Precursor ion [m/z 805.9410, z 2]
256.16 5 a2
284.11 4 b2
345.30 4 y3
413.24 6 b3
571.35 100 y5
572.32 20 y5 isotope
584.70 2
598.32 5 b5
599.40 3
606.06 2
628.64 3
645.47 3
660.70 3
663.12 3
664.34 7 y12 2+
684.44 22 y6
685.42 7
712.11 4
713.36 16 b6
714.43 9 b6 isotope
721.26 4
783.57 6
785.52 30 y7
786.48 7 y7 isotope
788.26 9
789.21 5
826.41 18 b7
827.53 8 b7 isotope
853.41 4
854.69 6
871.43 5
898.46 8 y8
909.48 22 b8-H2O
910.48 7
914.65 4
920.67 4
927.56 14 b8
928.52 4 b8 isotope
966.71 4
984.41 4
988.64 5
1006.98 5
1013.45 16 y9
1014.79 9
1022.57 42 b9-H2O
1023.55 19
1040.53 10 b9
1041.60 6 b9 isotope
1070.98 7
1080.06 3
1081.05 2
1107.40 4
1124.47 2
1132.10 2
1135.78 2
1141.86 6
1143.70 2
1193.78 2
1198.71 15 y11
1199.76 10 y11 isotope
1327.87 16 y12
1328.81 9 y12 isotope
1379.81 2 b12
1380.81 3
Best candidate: [Carbamidomethyl]-ILEGQDITLPELGR, probability 0.85
Mods: carbamidomethylation on the N-terminus | Molecular formula: C70H119N19O24 | Calculated mass: 1609.8675 Da | Explained intensity: 73% | Bonds covered: 9 of 13 | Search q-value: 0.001 | Protein match: Uncharacterized protein (NWMN_0647, A0A0H3K6N5) | Protein positions: 8-21 | Organism: Staphylococcus aureus | Neutral mass: 1609.867 Da | Order not fixed by the main ion series: I1-L2, G4-Q5, P10-E11, G13-R14

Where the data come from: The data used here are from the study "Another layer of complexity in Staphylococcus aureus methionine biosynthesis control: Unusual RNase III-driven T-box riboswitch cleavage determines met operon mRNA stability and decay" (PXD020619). Sample source (organism): Staphylococcus aureus subsp. aureus str. Newman. Sample details: strain: Newman; material: cells; medium: chemically defined medium without methionine; treatment: methionine addition after methionine deprivation; dose: 10 mM methionine. Protease for the digest: trypsin. Fragment tolerance: 0.5 m/z.